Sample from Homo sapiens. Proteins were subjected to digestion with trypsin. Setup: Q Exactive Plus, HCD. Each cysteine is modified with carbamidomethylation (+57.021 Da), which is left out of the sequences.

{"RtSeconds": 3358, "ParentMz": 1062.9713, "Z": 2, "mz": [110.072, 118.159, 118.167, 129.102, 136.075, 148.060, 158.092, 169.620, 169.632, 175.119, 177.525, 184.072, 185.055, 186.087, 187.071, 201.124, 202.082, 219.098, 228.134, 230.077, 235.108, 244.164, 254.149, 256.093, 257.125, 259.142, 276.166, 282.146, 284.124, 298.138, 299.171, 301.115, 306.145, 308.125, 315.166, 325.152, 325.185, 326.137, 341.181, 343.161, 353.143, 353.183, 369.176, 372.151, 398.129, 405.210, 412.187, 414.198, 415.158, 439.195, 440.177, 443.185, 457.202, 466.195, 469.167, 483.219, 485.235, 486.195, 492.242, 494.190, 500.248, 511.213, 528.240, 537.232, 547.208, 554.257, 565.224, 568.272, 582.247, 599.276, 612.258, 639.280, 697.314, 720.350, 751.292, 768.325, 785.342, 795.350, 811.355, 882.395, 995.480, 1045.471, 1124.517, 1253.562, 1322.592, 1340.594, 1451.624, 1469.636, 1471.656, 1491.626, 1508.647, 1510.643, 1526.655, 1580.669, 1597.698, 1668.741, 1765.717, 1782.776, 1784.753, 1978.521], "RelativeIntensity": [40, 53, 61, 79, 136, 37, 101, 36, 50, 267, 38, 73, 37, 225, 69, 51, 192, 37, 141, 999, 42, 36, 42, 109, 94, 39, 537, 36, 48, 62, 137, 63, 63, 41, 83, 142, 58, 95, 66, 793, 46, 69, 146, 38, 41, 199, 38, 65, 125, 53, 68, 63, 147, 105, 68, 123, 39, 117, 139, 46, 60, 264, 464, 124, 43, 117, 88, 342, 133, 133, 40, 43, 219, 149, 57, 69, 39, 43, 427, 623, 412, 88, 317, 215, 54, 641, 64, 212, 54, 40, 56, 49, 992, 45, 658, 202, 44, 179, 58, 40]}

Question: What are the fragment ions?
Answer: 175.119 y1 +R, 276.166 y2 +T, 405.210 y3 +E, 568.272 y4 +Y, 697.314 y5 +E, 811.355 y6 +N, 882.395 y7 +A, 995.480 y8 +L, 1124.517 y9 +E, 1253.562 y10 +E, 1340.594 y11 +S, 1469.636 y12 +E, 1526.655 y13 +G, 1597.698 y14 +A, 1668.741 y15 +A, 1782.776 y16 +N, 230.077 b2 +ND, 343.161 b3 +I, 457.202 b4 +N, 528.240 b5 +A, 599.276 b6 +A, 785.342 b8 +GE, 158.092 y1-NH3, 259.142 y2-NH3, 1322.592 y11-H2O, 1451.624 y12-H2O, 1508.647 y13-H2O, 1580.669 y14-NH3, 325.152 b3-H2O, 326.137 b3-NH3, 439.195 b4-H2O, 440.177 b4-NH3, 511.213 b5-NH3, 582.247 b6-NH3, 202.082 a2, 315.166 a3, 500.248 a5, 186.087 int(NA), 187.071 int(GE), 228.134 int(IN), 257.125 int(NAA), 299.171 int(INA), 414.198 int(DINA), 136.075 immonium Y

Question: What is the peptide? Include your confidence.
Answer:
#1 NDINAAGESEELANEYETR | firm, 99%

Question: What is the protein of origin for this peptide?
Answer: Transient receptor potential cation channel subfamily M member 8 (TRPM8, Q7Z2W7), residues 606 to 624.

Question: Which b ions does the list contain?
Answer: b2, b3, b4, b5, b6 and b8.